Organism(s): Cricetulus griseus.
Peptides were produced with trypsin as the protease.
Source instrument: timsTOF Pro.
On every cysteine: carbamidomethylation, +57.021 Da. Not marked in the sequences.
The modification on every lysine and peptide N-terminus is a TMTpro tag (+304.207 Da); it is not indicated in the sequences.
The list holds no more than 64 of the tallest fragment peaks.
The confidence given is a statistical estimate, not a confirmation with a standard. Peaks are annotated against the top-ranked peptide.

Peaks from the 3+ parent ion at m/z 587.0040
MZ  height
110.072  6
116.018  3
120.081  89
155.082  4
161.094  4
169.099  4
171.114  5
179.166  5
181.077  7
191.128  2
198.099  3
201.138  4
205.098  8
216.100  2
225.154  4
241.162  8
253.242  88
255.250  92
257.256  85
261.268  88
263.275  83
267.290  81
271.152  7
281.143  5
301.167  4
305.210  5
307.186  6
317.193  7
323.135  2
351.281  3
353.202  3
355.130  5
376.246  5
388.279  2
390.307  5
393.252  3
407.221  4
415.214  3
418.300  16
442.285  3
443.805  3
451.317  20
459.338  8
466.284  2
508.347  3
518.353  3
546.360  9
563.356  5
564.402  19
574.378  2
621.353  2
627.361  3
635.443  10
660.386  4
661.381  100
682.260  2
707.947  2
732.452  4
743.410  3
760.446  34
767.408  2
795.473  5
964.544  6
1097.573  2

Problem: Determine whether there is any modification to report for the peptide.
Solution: None.

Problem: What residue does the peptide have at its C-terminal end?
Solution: Lysine, written K.

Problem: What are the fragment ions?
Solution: 451.317 y1 +K | 564.402 y2 +I | 635.443 y3 +A | 795.473 y4 +C | 418.300 b1 +L | 546.360 b2 +Q | 661.381 b3 +D | 760.446 b4 +V | 964.544 b6 +FG | 390.307 a1 | 518.353 a2 | 120.081 immonium F

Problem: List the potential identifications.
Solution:
* LQDVFGCAIK (0.99)